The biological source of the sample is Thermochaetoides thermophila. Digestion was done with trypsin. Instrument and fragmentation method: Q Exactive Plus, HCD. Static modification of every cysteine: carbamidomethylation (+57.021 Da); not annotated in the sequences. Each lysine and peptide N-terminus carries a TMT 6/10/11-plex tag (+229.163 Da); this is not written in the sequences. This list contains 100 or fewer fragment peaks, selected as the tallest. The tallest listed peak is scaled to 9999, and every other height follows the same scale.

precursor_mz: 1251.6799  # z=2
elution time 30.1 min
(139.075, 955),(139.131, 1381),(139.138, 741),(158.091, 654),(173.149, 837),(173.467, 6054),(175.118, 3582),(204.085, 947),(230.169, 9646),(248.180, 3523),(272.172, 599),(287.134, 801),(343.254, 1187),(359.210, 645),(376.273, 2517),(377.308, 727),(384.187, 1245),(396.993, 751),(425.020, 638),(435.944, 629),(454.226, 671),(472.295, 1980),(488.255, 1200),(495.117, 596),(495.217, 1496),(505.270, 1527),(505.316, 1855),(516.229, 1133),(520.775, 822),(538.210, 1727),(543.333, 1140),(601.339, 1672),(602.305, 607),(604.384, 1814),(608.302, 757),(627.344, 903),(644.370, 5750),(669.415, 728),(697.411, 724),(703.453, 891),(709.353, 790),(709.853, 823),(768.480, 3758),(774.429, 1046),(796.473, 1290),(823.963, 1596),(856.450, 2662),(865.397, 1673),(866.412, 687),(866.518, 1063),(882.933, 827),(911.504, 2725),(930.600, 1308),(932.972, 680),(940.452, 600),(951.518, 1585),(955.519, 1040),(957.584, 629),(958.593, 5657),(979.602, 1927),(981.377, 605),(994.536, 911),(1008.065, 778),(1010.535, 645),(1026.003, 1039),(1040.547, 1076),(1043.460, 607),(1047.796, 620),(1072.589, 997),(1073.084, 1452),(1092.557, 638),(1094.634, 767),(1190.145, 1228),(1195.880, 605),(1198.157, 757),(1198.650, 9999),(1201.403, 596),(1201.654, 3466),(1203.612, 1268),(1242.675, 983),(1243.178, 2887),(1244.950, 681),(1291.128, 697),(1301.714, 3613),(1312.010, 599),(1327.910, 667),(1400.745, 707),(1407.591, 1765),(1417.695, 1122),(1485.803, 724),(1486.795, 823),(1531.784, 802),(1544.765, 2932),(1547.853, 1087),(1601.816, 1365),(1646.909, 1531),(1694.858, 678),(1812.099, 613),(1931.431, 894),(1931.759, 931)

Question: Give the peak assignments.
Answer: 175.118 -> y1, 644.370 -> y5, 856.450 -> y7, 955.519 -> y8, 1201.654 -> y10, 1544.765 -> y13, 951.518 -> y14++, 1008.065 -> y15++, 1072.589 -> y16++, 359.210 -> b1, 488.255 -> b2, 601.339 -> b3, 958.593 -> b4, 1301.714 -> b7, 1547.853 -> b9, 774.429 -> b9++, 1646.909 -> b10, 823.963 -> b10++, 158.091 -> y1-NH3, 627.344 -> y5-NH3, 930.600 -> a4, 1242.675 -> p-H2O++, 1243.178 -> p-NH3++, 454.226 -> internal PDQI, 230.169 -> whole tag, 1073.084 -> y16++ M+1

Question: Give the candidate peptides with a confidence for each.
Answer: EEIKPMDFVVPDQIIDR 99%

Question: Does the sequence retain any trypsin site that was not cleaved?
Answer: Zero.

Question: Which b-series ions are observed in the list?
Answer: b1, b2, b3, b4, b7, b9 and b10.